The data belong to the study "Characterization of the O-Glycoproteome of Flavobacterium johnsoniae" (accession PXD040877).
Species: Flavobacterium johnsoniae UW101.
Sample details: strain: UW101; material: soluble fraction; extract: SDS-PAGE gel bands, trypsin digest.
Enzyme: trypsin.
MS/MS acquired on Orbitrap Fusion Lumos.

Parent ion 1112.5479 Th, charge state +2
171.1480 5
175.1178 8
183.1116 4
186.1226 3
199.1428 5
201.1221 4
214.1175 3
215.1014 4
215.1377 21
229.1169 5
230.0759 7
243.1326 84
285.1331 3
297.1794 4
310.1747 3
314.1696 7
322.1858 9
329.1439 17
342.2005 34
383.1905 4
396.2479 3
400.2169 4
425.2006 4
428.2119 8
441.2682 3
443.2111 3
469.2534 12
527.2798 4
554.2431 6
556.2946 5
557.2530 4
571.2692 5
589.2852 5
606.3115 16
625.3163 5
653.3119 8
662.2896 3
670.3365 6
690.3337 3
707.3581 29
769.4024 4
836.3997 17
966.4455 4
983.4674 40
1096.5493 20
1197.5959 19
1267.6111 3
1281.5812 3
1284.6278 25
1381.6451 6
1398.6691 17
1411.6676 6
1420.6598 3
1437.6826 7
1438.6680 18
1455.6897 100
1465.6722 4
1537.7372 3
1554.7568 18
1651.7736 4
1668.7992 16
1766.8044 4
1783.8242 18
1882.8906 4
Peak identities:
175.12,y1
322.19,y2
469.25,y3
606.31,y4
707.36,y5
836.40,y6
983.47,y7
1096.55,y8
1197.60,y9
1284.63,y10
1398.67,y11
1455.69,y12
1554.76,y13
1668.80,y14
1783.82,y15
1882.89,y16
243.13,b2
342.20,b3
441.27,b4
556.29,b5
670.34,b6
769.40,b7
589.29,y4-NH3
690.33,y5-NH3
966.45,y7-NH3
1267.61,y10-NH3
1381.65,y11-NH3
1437.68,y12-H2O
1438.67,y12-NH3
1537.74,y13-NH3
1651.77,y14-NH3
1766.80,y15-NH3
653.31,b6-NH3
215.14,a2
171.15,int VV-CO
186.12,int NV-CO
199.14,int VV
201.12,int EV-CO
214.12,int NV
215.10,int VD
229.12,int EV
230.08,int DN
285.13,int HF
314.17,int VVD
329.14,int VDN
428.21,int VVDN
443.21,int EVVD
Proposed sequence: IEVVDNVGNSTIFETHFFR
Conf.: secure
Mods: none | Calculated mass: 2223.0960 Da | Precursor error: -6.6 ppm | Backbone bonds with an ion: 17 of 18 | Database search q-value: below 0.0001 | From protein: Zoocin A peptidase family M23 (Fjoh_0119, A5FNQ4) | Protein's organism: Flavobacterium johnsoniae | Precursor neutral mass: 2223.081 Da | Residues whose order the peaks leave open: I1-E2